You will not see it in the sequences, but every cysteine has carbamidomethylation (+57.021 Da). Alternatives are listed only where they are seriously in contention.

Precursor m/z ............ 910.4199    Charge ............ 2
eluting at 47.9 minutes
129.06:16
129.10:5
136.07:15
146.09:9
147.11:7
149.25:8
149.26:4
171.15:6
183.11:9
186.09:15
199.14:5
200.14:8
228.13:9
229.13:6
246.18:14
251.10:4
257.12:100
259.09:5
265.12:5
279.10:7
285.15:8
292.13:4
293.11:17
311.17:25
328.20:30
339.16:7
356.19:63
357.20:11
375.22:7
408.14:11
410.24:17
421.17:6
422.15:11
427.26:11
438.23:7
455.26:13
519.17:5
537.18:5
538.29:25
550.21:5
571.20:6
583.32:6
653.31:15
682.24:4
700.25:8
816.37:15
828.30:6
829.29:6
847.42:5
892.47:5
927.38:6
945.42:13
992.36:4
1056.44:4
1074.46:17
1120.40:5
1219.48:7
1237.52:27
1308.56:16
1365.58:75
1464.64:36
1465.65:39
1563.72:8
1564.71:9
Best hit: AGQVVGAYEEYDYEVK, 0.99
Modified residues: none
Precursor error: -3.3 ppm
Matched intensity: 83%
Bonds covered: 14 of 15
Observed mass: 1818.825 Da
Order not shown by the fragments: A1-G2
Assigned peaks:
mz,ion
129.06,b2
129.10,y1-H2O
136.07,immonium Y
147.11,y1
171.15,int VV-CO
186.09,int GQ
199.14,int VV
200.14,int QV-CO
228.13,int QV
229.13,a3
246.18,y2
251.10,int YD-CO
257.12,b3
259.09,int EE
265.12,int YE-CO
279.10,int YD
285.15,int GQV
292.13,int GAY
293.11,int YE
328.20,a4
339.16,b4-NH3
356.19,b4
375.22,y3
408.14,int EYD
421.17,int GAYE
422.15,int YEE
427.26,a5
438.23,b5-NH3
455.26,b5
537.18,int EEYD
538.29,y4
571.20,int EYDY
583.32,b7
653.31,y5
816.37,y6
945.42,y7
1056.44,y8-H2O
1074.46,y8
1237.52,y9
1308.56,y10
1365.58,y11
1464.64,y12
1465.65,y12 isotope
1563.72,y13
1564.71,y13 isotope

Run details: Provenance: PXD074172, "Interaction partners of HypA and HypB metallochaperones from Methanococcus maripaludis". Sample source (organism): Methanococcus maripaludis. Recorded for this sample: material: Strep-Tactin affinity-purified protein complexes. The protease here was trypsin. Acquisition was done on Orbitrap Fusion Lumos.